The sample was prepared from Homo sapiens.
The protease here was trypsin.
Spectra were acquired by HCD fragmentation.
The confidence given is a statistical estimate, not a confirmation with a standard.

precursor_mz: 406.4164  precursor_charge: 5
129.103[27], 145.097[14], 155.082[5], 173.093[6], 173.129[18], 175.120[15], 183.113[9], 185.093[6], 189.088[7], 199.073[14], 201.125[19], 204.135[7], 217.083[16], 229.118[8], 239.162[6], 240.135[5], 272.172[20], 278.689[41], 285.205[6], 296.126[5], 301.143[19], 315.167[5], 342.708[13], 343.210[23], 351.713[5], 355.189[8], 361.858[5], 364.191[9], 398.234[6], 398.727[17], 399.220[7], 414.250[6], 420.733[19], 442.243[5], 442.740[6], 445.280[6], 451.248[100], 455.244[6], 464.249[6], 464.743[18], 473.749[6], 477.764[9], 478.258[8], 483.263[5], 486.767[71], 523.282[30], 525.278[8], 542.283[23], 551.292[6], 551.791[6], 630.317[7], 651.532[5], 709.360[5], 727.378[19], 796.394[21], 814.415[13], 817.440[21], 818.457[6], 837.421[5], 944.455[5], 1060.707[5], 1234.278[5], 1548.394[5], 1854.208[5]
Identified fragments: 175.120 -> y1, 272.172 -> y2, 278.689 -> y4^2, 343.210 -> y5^2, 451.248 -> y7^2, 486.767 -> y8^2, 551.292 -> y9^2, 285.205 -> b2, 414.250 -> b3, 727.378 -> b6, 364.191 -> b6^2, 420.733 -> b7^2, 464.249 -> b8^2, 398.727 -> y6-H2O^2, 399.220 -> y6-NH3^2, 442.243 -> y7-H2O^2, 442.740 -> y7-NH3^2, 477.764 -> y8-H2O^2, 478.258 -> y8-NH3^2, 542.283 -> y9-H2O^2, 709.360 -> b6-H2O, 355.189 -> b6-H2O^2, 455.244 -> b8-H2O^2, 173.129 -> IS-CO internal, 183.113 -> IS-H2O internal, 185.093 -> PS internal, 189.088 -> SE-CO internal, 199.073 -> SE-H2O internal, 201.125 -> IS internal, 217.083 -> SE internal, 551.791 -> y9^2 iso1
Likeliest peptide: RKEPSEISEASEEKRPR (confidence 99%)
Modifications: none
Calculated mass: 2027.0396 Da
Intensity explained: 63%
Cleavages seen: 11 of 16
Observed mass: 2027.046 Da
Order taken from the database: R1-K2, P4-E6, S11-E12, K14-R15